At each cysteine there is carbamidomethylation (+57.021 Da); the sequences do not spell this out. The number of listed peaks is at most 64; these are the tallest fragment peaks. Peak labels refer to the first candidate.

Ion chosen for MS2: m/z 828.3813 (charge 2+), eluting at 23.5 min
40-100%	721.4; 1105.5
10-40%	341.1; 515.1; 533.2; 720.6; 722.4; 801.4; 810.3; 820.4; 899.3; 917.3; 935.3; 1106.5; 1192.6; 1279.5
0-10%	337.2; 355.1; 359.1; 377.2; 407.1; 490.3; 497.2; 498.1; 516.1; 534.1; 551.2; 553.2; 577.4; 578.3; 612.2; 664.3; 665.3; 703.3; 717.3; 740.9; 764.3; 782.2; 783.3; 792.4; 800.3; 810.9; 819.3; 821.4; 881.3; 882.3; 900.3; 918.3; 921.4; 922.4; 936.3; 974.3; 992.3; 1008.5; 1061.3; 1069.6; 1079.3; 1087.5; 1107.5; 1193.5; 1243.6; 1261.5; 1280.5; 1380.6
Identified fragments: 490.3 (y4), 577.4 (y5 +S), 664.3 (y6 +S), 721.4 (y7 +G), 820.4 (y8 +V), 921.4 (y9 +T), 1008.5 (y10 +S), 1105.5 (y11 +P), 553.2 (y11++), 1192.6 (y12 +S), 720.6 (y14++ +CS), 551.2 (b5), 935.3 (b9), 992.3 (b10 +G), 1079.3 (b11 +S), 1380.6 (b14 +SLT), 703.3 (y7-H2O), 1087.5 (y11-H2O), 359.1 (b3-H2O), 533.2 (b5-H2O), 717.3 (b7-H2O), 917.3 (b9-H2O), 974.3 (b10-H2O), 1061.3 (b11-H2O), 1261.5 (b13-H2O), 377.2 (y3 or b3), 1279.5 (b13 or y13), 578.3 (y5 isotope), 665.3 (y6 isotope), 722.4 (y7 isotope), 821.4 (y8 isotope), 918.3 (b9-H2O isotope), 922.4 (y9 isotope), 936.3 (b9 isotope), 1106.5 (y11 isotope), 1193.5 (y12 isotope)
Peptide: ESCSSPSTVGSSLTTR
ID confidence: firm
Modified residues: only the fixed ones
Precursor mass error: +0.7 ppm
Intensity explained: 73%
Backbone bonds with an ion: 11 of 15
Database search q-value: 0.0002
Residues whose order the peaks leave open: E1-S2, C3-S4, L13-T14, T15-R16

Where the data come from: The fragmentation method was CID, and the measurements were made on Orbitrap Fusion ETD. Fragment masses are of low resolution, good to about 0.5 m/z. Material: synthetic peptides.